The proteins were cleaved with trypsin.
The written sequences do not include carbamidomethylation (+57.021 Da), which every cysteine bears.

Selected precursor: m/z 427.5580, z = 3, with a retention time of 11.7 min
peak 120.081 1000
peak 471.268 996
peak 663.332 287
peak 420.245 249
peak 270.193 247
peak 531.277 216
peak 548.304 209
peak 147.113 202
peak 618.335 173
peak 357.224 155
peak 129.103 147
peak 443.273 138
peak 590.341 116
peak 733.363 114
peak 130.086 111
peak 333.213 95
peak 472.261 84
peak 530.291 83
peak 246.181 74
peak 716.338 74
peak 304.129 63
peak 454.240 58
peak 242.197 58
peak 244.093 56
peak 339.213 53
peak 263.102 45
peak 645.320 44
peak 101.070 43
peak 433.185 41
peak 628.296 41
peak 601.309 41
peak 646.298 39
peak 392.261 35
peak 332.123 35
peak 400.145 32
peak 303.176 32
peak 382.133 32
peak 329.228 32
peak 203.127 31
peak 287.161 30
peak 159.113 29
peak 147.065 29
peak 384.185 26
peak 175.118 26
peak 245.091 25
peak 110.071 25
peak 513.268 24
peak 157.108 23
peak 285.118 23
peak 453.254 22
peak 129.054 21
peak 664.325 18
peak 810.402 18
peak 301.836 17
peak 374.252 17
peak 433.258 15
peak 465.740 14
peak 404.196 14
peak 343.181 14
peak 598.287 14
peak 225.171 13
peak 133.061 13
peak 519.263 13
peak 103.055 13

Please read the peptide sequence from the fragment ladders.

Since the precursor at m/z 427.5580 has charge 3+, its neutral mass is 1279.652 Da.

y series, C-terminal residue first, counted from water plus a proton (19.018):
y1 147.113: +128.095 = K
y2 246.181: +99.068 = V
y3 333.213: +87.032 = S
y4 420.245: +87.032 = S
y5 548.304: +128.059 = Q
y6 663.332: +115.028 = D
y7 810.402: +147.070 = F
Final y -> MH+: 470.26 = an unassigned stretch

We read the b series from the N-terminus, starting from a proton (1.007):
b2 270.193: +269.186 = maybe L/I + R; order not shown
b3 357.224: +87.031 = S
b4 471.268: +114.044 = N
b5 618.335: +147.067 = F
b6 733.363: +115.028 = D

Sequence with mass gaps: (269.186 Da)SNFDQSSVK.

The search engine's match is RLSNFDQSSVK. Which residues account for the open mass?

- RL: calculated 269.185, observed 269.186
Its calculated mass is 1279.652 Da, and the precursor gives 1279.652.

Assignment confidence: near certain
Matched peaks:
imm. F: 120.081
b4: 471.268
y6: 663.332
y4: 420.245
b2: 270.193
y5-NH3: 531.277
y5: 548.304
y1: 147.113
b5: 618.335
b3: 357.224
y1-H2O: 129.103
a4: 443.273
a5: 590.341
b6: 733.363
y1-NH3: 130.086
y3: 333.213
y5-H2O: 530.291
y2: 246.181
b6-NH3: 716.338
b4-NH3: 454.240
a2: 242.197
internal DQ: 244.093
b3-H2O: 339.213
internal FD: 263.102
y6-H2O: 645.320
imm. Q: 101.070
b5-NH3: 601.309
y6-NH3: 646.298
a3: 329.228
b4-H2O: 453.254
y7: 810.402